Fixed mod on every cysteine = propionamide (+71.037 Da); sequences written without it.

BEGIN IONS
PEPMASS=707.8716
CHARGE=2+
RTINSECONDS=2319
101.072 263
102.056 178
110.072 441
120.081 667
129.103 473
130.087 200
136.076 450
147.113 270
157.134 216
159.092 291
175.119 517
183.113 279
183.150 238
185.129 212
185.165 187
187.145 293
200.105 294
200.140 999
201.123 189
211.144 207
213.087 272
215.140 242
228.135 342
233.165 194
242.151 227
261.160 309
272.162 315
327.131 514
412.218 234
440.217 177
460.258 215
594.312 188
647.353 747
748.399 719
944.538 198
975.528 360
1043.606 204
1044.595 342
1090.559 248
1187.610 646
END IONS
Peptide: NLPDNITPEFVR
Estimated confidence: 99%
Elemental formula: C63H99N17O20 | Precursor mass error: +2.4 ppm | Bond coverage: 6 of 11 | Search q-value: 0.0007 | Precursor neutral mass: 1413.729 Da
Peaks accounted for:
  102.056 immonium E
  120.081 immonium F
  175.119 y1
  183.150 int LP-CO
  187.145 int IT-CO
  200.140 a2
  211.144 int LP
  213.087 int PD
  215.140 int IT
  228.135 b2
  327.131 int PDN
  412.218 a4
  440.217 b4
  594.312 y10 2+
  647.353 y5
  748.399 y6
  975.528 y8
  1090.559 y9
  1187.610 y10

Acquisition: The digesting enzyme was trypsin. The data come from Q Exactive.